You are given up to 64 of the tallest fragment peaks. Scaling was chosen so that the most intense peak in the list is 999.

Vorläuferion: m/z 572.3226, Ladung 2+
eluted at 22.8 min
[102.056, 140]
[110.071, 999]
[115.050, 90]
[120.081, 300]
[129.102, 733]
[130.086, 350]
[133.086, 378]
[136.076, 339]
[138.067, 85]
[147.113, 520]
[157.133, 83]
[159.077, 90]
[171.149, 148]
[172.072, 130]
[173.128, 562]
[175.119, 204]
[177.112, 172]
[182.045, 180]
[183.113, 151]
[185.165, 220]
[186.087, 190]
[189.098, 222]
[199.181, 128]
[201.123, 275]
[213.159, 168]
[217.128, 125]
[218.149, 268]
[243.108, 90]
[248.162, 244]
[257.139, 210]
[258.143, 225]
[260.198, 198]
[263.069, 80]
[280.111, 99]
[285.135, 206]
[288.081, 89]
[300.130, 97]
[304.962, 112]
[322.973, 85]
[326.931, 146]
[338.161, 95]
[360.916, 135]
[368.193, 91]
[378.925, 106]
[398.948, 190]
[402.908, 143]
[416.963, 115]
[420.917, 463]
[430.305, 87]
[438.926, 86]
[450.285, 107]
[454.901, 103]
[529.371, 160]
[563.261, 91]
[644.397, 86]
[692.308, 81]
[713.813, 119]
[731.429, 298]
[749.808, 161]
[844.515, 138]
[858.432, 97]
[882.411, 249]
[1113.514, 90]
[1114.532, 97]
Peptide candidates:
1. GGGQLSDVGIIK (99%)
Formula: C49H86N14O17
Calculated mass: 1142.6295 Da
Explained intensity: 23%
Bonds covered: 9 of 11
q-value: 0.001
Protein match: Alanyl-tRNA synthetase class IIc N-terminal domain-containing protein (H312_01536, A0A059F1N1)
Protein positions: 40-51
Organism: Anncaliia algerae
Neutral mass: 1142.631 Da
Fragment annotation: 115.050 is b2+; 129.102 is y1-H2O+; 130.086 is y1-NH3+; 147.113 is y1+; 172.072 is b3+; 260.198 is y2+; 300.130 is b4+; 430.305 is y4+; 529.371 is y5+; 644.397 is y6+; 731.429 is y7+; 844.515 is y8+

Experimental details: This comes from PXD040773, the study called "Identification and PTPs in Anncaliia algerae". The sample derives from Anncaliia algerae. Sample conditions: material: purified polar tubes from germinated spores; extract: 2.5% SDS extract. enzyme=trypsin. Fragment spectra were generated by HCD and measured on Q Exactive HF.